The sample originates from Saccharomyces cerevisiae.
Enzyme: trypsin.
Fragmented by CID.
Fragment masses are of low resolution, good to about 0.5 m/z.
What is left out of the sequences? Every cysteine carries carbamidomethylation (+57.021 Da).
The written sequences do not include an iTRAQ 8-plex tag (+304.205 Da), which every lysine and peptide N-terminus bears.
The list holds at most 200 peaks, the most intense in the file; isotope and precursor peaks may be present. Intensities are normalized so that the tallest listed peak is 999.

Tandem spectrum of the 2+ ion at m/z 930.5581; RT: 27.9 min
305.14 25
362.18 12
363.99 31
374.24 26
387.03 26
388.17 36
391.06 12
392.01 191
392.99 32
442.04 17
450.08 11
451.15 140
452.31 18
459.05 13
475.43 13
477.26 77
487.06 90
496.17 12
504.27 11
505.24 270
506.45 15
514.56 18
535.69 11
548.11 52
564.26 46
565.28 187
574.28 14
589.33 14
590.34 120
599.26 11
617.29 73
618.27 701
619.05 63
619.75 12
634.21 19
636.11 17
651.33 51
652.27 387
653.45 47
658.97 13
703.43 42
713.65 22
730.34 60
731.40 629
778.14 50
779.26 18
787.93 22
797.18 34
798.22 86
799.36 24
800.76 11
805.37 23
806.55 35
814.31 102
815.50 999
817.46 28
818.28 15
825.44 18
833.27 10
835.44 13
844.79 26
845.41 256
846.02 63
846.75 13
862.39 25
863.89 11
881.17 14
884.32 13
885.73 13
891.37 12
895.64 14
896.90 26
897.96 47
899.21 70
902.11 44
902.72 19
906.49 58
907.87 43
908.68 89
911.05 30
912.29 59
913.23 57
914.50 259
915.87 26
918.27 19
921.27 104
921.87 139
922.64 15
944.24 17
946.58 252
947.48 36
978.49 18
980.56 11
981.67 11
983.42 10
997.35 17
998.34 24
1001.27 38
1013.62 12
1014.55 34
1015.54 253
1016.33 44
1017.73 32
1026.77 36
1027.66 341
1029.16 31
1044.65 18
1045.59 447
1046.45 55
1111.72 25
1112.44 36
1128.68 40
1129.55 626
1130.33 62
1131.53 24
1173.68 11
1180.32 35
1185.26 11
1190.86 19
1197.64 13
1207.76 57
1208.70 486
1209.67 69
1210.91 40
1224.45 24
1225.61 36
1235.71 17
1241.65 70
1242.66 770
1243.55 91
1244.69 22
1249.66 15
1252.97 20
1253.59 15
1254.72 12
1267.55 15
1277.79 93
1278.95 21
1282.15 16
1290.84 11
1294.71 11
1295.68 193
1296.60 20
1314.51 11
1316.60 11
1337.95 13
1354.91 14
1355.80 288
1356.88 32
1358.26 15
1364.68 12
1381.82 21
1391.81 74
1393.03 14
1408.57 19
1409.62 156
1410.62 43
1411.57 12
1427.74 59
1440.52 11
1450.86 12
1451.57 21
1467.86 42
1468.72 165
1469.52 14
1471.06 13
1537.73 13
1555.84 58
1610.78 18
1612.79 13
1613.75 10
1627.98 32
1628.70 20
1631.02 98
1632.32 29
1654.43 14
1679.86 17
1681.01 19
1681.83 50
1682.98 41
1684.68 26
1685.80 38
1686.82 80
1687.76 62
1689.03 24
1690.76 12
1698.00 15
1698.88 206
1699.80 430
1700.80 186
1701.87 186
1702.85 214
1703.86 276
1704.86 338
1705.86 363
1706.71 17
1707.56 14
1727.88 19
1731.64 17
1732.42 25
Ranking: {"SLIINTVYSNK": "99%"}
Modified residues: only the fixed ones | Molecular formula: C70[13C]14H142N20[15N]2O24 | Mass error: +2.1 ppm | Bonds covered: 10 of 10 | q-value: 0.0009 | Specificity: one end was not made by the enzyme | Order taken from the database: none
Fragment assignments: 392.01 = b1, 392.99 = b1 isotope, 451.15 = y1, 452.31 = y1 isotope, 477.26 = a2, 505.24 = b2, 565.28 = y2, 590.34 = a3, 618.27 = b3, 652.27 = y3, 653.45 = y3 isotope, 703.43 = a4, 731.40 = b4, 815.50 = y4, 817.46 = a5, 845.41 = b5, 914.50 = y5, 921.27 = precursor-H2O++, 946.58 = b6, 947.48 = b6 isotope, 1015.54 = y6, 1027.66 = b7-H2O, 1045.59 = b7, 1046.45 = b7 isotope, 1129.55 = y7, 1208.70 = b8, 1209.67 = b8 isotope, 1225.61 = y8-NH3, 1242.66 = y8, 1243.55 = y8 isotope, 1277.79 = b9-H2O, 1278.95 = b9-H2O isotope, 1295.68 = b9, 1296.60 = b9 isotope, 1355.80 = y9, 1356.88 = y9 isotope, 1391.81 = b10-H2O, 1409.62 = b10, 1410.62 = b10 isotope, 1468.72 = y10, 1469.52 = y10 isotope